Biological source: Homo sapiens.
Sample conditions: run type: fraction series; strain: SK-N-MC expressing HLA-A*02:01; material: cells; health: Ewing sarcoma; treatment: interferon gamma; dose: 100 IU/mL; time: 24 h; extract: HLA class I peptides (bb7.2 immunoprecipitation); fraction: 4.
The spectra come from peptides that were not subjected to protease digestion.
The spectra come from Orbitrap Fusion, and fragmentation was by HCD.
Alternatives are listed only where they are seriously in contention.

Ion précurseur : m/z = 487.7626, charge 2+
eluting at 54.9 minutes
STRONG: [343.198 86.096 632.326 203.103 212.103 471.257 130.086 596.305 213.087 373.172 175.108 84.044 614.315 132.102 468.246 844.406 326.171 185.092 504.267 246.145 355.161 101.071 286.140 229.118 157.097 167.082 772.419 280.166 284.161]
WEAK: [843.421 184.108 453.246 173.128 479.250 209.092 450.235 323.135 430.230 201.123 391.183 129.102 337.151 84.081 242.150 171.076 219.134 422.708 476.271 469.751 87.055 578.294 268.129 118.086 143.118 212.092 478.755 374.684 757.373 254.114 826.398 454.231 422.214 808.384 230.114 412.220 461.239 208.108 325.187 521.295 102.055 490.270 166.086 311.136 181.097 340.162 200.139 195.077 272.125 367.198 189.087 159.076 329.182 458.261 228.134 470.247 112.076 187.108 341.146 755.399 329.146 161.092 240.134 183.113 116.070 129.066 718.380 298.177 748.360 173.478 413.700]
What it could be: {"TTTSIQPNL": "very strong"}
Mods: none
Calculated monoisotopic mass: 973.5080 Da
Mass error: +2.7 ppm
Explained intensity: 65%
Bond coverage: 6 of 8
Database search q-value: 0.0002
Source protein: Nucleosome-remodeling factor subunit BPTF (BPTF, Q12830)
Observed mass: 973.511 Da
Residues the ladder does not order: T3-S4
Fragment annotation: y(1) (132.102), y(2) (246.145), y(3) (343.198), y(4) (471.257), y(7) (772.419), b(2) (203.103), b(4) (391.183), b(5) (504.267), b(6) (632.326), b(8) (843.421), y(2)-H2O (228.134), y(2)-NH3 (229.118), y(3)-H2O (325.187), y(3)-NH3 (326.171), y(4)-H2O (453.246), y(4)-NH3 (454.231), y(7)-NH3 (755.399), b(2)-H2O (185.092), b(3)-H2O (286.140), b(4)-H2O (373.172), b(6)-H2O (614.315), b(8)-NH3 (826.398), a(2) (175.108), a(5) (476.271), precursor-H2O^2 (478.755), precursor-NH3^2 (479.250), internal TS-CO (161.092), internal TS-H2O (171.076), internal SI-CO (173.128), internal SI-H2O (183.113), internal PN-CO (184.108), internal TS (189.087), internal SI (201.123), internal PN (212.103), internal IQ (242.150), internal SIQ (329.182), internal QPN (340.162), internal TSIQ (430.230), Imm-Q-NH3 (84.044), Imm-L/I (86.096), Imm-N (87.055), Imm-Q (101.071)